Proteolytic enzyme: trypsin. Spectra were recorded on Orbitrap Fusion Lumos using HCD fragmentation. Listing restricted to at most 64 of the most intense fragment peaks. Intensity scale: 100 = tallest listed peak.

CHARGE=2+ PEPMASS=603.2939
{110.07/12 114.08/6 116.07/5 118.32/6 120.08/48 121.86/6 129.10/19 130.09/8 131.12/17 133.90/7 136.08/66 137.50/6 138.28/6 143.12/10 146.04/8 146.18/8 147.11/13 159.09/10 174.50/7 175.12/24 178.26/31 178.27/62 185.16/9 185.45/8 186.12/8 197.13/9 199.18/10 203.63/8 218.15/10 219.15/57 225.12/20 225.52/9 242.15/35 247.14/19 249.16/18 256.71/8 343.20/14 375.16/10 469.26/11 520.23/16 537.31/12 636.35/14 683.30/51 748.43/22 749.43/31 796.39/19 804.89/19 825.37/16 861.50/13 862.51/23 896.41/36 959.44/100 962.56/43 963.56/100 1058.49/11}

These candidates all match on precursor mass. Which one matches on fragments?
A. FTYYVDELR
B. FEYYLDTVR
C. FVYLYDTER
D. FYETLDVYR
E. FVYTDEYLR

Candidate C. Matches (b and y ions) = 1 for A, 1 for B, 6 for C, 1 for D and 4 for E.

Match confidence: confident
Assigned peaks: immonium F = 120.08, immonium Y = 136.08, y1 = 175.12, a2 = 219.15, b2 = 247.14, y4 = 520.23, y5 = 683.30, y6 = 796.39, y7 = 959.44